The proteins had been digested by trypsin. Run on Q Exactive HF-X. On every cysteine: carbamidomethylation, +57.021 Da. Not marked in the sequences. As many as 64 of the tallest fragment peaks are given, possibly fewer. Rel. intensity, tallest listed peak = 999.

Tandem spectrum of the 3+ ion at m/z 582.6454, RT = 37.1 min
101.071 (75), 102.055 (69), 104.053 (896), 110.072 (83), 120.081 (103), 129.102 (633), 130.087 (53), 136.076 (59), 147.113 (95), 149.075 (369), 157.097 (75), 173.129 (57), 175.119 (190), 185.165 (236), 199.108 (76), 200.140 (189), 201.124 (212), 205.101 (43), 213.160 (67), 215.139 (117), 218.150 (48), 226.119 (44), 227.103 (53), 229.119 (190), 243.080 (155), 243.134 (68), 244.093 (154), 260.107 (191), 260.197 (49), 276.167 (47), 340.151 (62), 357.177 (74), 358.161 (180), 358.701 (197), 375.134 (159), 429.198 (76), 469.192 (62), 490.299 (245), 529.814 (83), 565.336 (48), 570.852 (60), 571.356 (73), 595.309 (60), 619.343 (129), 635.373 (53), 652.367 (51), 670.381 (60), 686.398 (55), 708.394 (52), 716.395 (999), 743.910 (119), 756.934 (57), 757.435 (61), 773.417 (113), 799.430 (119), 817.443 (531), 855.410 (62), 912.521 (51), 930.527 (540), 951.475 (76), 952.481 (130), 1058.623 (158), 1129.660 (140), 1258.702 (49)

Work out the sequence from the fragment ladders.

The 3+ precursor ion, m/z 582.6454, has neutral mass 1744.914 Da.

For the y series, read from the C-terminus and start from water plus a proton (19.018):
y1 175.119: +156.101 = R
y2 276.167: +101.048 = T
y4 490.299: +214.132 = possibly L/I + T (order not shown)
y5 619.343: +129.044 = E
y6 716.395: +97.052 = P
y7 817.443: +101.048 = T
y8 930.527: +113.084 = L/I
y9 1058.623: +128.096 = K
y10 1129.660: +71.037 = A
y11 1258.702: +129.042 = E
Mass difference, last y ion to MH+: 487.22 = a gap, not read here

b-ion series, N-terminus onward, starting at 1.007 (a proton):
b2 260.107: +259.100 = possibly C(+57.02) + V, or M + Q (order not shown)
b3 375.134: +115.027 = D

Given the precursor mass, the b ion at 375.134 and the y ion at 1258.702 break bonds that are 113.09 apart: L/I

Putting the steps together: <259.100>DLEAKLTPE<214.132>TR. This is not a full sequence. Read L as L or I.

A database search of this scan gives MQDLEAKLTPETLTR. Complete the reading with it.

Gap 259.100 -> MQ (259.099)
Gap 214.132 -> TL (214.132)
Its calculated mass is 1744.903 Da, and the precursor gives 1744.914.

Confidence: probable
Peaks accounted for: 101.071 [Q immonium]; 102.055 [E immonium]; 104.053 [M immonium]; 175.119 [y1]; 199.108 [internal TP]; 200.140 [internal AK]; 201.124 [internal DL-28]; 215.139 [internal LT]; 227.103 [internal PE]; 229.119 [internal DL]; 243.080 [b2-17]; 243.134 [internal LE]; 244.093 [internal QD]; 260.107 [b2]; 276.167 [y2]; 340.151 [internal DLE-18]; 357.177 [internal QDL]; 358.161 [internal DLE]; 358.701 [y6(2+)]; 375.134 [b3]; 429.198 [internal DLEA]; 490.299 [y4]; 529.814 [y9(2+)]; 565.336 [y10(2+)]; 619.343 [y5]; 686.398 [y12(2+)]; 716.395 [y6]; 743.910 [y13(2+)]; 799.430 [y7-18]; 817.443 [y7]; 912.521 [y8-18]; 930.527 [y8]; 1058.623 [y9]; 1129.660 [y10]; 1258.702 [y11]